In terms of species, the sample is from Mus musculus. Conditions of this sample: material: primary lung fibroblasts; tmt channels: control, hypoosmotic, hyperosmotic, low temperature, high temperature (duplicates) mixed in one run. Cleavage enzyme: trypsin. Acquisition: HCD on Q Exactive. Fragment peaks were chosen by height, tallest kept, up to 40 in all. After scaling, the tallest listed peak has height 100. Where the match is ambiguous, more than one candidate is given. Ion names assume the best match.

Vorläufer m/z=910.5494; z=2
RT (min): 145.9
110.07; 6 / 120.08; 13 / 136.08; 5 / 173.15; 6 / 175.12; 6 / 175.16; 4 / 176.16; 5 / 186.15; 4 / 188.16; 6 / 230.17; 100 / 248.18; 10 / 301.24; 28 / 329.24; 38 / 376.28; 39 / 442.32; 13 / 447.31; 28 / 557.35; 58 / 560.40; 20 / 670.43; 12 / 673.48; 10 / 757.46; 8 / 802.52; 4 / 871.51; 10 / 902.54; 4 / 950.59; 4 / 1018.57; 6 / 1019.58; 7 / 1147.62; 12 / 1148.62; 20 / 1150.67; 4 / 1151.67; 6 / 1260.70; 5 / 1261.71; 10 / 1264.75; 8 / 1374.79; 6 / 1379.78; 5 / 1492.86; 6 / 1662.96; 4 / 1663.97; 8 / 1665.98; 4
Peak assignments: 376.28 y1, 447.31 y2, 560.40 y3, 673.48 y4, 802.52 y5, 1150.67 y8, 329.24 b1, 442.32 b2, 557.35 b3, 670.43 b4, 757.46 b5, 871.51 b6, 1018.57 b7, 1147.62 b8, 1260.70 b9, 301.24 a1, 120.08 imm(F), 230.17 tag ion, 1019.58 b7 M+1
Peptide call: [TMT6plex]-VLDLSNFEILAK[TMT6plex] (very strong)
PTMs: a TMT 6/10/11-plex tag on the N-terminus and a TMT 6/10/11-plex tag on K12 | Calculated monoisotopic mass: 1819.0861 Da | Backbone bonds with an ion: 11 of 11 | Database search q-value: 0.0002 | Protein match: Dual E2 ubiquitin-conjugating enzyme/E3 ubiquitin-protein ligase BIRC6 (Birc6, O88738) | Position in protein: 918-929 | Observed mass: 1819.084 Da